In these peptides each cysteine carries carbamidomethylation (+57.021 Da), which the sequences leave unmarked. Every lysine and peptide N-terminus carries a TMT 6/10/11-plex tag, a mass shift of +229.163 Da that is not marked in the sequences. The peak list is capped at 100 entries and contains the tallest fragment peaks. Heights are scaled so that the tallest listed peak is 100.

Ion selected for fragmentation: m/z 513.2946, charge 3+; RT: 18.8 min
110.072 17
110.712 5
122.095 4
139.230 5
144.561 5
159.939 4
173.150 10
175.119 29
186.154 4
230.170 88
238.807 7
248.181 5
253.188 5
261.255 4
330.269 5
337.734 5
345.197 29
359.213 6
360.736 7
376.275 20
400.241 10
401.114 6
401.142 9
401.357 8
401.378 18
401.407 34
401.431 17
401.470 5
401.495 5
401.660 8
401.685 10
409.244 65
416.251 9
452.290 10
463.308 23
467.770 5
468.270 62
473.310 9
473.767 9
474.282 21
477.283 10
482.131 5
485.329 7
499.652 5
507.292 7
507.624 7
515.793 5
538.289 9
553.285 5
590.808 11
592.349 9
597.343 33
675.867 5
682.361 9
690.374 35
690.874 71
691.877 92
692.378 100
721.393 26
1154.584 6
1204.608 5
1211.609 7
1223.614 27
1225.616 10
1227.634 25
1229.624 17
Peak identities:
* 376.275 = y1+
* 463.308 = y2+
* 592.349 = y3+
* 721.393 = y4+
* 597.343 = y6++
* 345.197 = b1+
* 409.244 = b3++
* 473.767 = b4++
* 538.289 = b5++
* 400.241 = b3-H2O++
* 507.292 = precursor-H2O+++
* 507.624 = precursor-NH3+++
* 230.170 = cleaved tag
Ranking:
1) DKDEESK (0.95)
Precursor mass error: +1.0 ppm | Explained intensity: 29% | Residues whose order the peaks leave open: K2-D3

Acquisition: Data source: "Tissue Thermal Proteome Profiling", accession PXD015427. In terms of species, the sample is from Rattus norvegicus. Protease used: trypsin. Mass spectrometer Q Exactive, fragmentation HCD.